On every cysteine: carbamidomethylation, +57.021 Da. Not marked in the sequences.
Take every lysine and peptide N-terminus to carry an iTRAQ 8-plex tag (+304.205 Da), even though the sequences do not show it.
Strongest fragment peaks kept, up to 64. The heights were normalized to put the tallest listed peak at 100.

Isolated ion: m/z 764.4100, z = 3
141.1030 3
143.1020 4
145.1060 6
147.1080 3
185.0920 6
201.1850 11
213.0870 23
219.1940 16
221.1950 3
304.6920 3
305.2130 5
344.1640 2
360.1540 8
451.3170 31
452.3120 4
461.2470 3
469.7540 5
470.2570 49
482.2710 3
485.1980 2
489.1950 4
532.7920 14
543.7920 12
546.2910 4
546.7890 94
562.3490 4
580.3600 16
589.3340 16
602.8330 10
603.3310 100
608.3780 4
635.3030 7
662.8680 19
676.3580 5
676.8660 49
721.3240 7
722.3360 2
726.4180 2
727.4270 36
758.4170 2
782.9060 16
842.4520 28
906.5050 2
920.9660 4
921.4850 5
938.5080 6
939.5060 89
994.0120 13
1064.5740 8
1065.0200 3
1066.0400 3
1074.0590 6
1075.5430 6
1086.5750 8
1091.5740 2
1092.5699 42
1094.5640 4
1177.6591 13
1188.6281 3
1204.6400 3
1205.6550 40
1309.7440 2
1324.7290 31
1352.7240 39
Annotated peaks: y1 at 451.3170, y2 at 580.3600, y3 at 727.4270, y4 at 842.4520, y5 at 939.5060, y5++ at 470.2570, y6 at 1086.5750, y6++ at 543.7920, b2 at 608.3780, b2++ at 304.6920, b6 at 906.5050, b7++ at 482.2710, b8 at 1092.5699, b8++ at 546.7890, b9 at 1205.6550, b9++ at 603.3310, b10 at 1352.7240, b10++ at 676.8660, b12++ at 782.9060, b14++ at 920.9660, y2-H2O at 562.3490, y5-H2O++ at 461.2470, b8-NH3 at 1075.5430, b9-NH3 at 1188.6281, a8 at 1064.5740, a9 at 1177.6591, a10 at 1324.7290, internal-PS at 185.0920, internal-PD at 213.0870, internal-FPD at 360.1540, internal-PSGGGE at 485.1980, internal-PDFQ(+0.98) at 489.1950, intact tag at 305.2130
Likeliest peptide: FRPSGGGELFPDFQ(+0.98)K (0.99)
Modifications: deamidation on Q14 | Error: -5.5 ppm | Cleavages seen: 10 of 14 | Taxon: Phaeodactylum tricornutum | Precursor neutral mass: 2290.208 Da

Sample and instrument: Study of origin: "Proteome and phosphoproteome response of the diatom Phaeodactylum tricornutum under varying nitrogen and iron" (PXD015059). The biological source of the sample is Phaeodactylum tricornutum. Conditions of this sample: material: cells. Cleavage enzyme: trypsin. The peptides were measured on LTQ Orbitrap Velos.